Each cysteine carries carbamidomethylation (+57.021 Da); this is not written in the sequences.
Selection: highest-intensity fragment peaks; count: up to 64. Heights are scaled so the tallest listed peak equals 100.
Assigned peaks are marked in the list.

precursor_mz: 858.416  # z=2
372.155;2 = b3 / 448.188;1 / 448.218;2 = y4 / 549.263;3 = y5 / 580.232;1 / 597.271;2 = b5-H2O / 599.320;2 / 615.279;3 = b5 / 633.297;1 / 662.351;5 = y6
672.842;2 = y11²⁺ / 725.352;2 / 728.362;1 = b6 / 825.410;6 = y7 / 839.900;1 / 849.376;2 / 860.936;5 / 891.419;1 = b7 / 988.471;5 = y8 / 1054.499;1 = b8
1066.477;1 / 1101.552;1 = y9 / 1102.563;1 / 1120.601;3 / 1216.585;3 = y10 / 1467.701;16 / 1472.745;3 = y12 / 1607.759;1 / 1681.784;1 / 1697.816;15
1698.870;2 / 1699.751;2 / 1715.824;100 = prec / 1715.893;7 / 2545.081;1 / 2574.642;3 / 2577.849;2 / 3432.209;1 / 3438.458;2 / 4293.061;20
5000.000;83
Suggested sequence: ENQKDIYYITGESR - 0.90
Modified residues: none | Chemical formula: C74H114N20O27 | Calculated mass: 1714.8162 Da | Cleavages seen: 9 of 13 | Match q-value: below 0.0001 | Measured neutral mass: 1714.817 Da | Stretches of unproven order: E1-N2, G11-R14

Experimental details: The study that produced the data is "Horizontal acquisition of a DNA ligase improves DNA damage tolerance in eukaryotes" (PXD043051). Source organism: Adineta vaga. Experimental condition: material: whole animal soluble protein extract. The protease here was trypsin. Data were collected on timsTOF Pro.